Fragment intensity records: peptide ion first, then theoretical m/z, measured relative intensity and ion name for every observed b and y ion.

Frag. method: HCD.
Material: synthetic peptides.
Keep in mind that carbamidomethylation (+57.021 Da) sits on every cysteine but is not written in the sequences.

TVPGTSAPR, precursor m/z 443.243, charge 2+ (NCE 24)
175.1190|0.010 y1
201.1234|0.115 b2
272.1717|0.035 y2
343.1850|1.000 y7++
430.2408|0.018 y4
531.2885|0.032 y5
543.2773|0.012 b6
588.3100|0.060 y6
614.3144|0.011 b7
685.3628|0.289 y7

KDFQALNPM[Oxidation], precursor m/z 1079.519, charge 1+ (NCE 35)
166.0532|0.108 y1
244.1292|0.230 b2
263.1060|0.920 y2
377.1489|0.126 y3
391.1976|0.060 b3
519.2562|0.154 b4
561.2701|0.021 y5
590.2933|0.399 b5
703.3774|1.000 b6
817.4203|0.675 b7
914.4730|0.047 b8

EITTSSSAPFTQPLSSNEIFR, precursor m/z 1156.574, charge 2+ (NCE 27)
175.1190|0.040 y1
243.1339|0.028 b2
322.1874|0.060 y2
344.1816|0.030 b3
435.2714|0.034 y3
445.2293|0.019 b4
532.2613|0.021 b5
564.3140|0.015 y4
678.3569|0.031 y5
706.3254|0.020 b7
765.3890|0.071 y6
768.3963|0.134 y13++
777.3625|0.093 b8
803.9149|0.051 y14++
852.4210|0.099 y7
874.4153|0.017 b9
1062.5579|0.677 y9
1122.5314|0.022 b11
1190.6165|0.140 y10
1291.6641|0.100 y11
1438.7325|0.038 y12
1535.7853|1.000 y13
1606.8224|0.127 y14
1693.8544|0.064 y15
1780.8865|0.060 y16
1867.9185|0.035 y17

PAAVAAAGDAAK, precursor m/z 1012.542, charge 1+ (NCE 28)
169.0972|0.053 b2
218.1499|0.040 y2
240.1343|0.270 b3
289.1870|0.083 y3
339.2027|0.458 b4
404.2140|0.085 y4
410.2398|0.542 b5
461.2354|0.541 y5
481.2769|0.664 b6
532.2725|0.635 y6
552.3140|0.649 b7
603.3097|0.698 y7
609.3355|0.186 b8
674.3468|0.647 y8
724.3624|1.000 b9
773.4152|0.214 y9
795.3995|0.692 b10
844.4523|0.249 y10
866.4366|0.569 b11
915.4894|0.066 y11

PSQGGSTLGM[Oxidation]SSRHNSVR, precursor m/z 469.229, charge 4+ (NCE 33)
175.1190|0.094 y1
185.0921|0.068 b2
313.1506|0.051 b3
363.8455|0.053 y9+++
370.1721|0.035 b4
382.8526|0.076 y10+++
420.5473|0.067 y11+++
427.1936|0.050 b5
428.2308|0.072 y7++
471.7468|0.285 y8++
514.2256|0.046 b6
545.2645|0.159 y9++
573.7753|1.000 y10++
612.3212|0.040 y5
615.2733|0.114 b7
630.3173|0.187 y11++
680.8411|0.077 y12++
724.3572|0.035 y13++
781.3786|0.075 y15++

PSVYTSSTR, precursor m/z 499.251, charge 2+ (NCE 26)
175.1190|0.025 y1
185.0921|0.463 b2
276.1666|0.012 y2
284.1605|0.274 b3
357.6745|0.011 y6++
363.1987|0.041 y3
407.2087|0.011 y7++
447.2238|0.079 b4
450.2307|0.197 y4
450.7247|0.006 y8++
548.2715|0.020 b5
551.2784|0.527 y5
635.3035|0.007 b6
714.3417|1.000 y6
813.4101|0.625 y7
823.3832|0.004 b8
900.4421|0.673 y8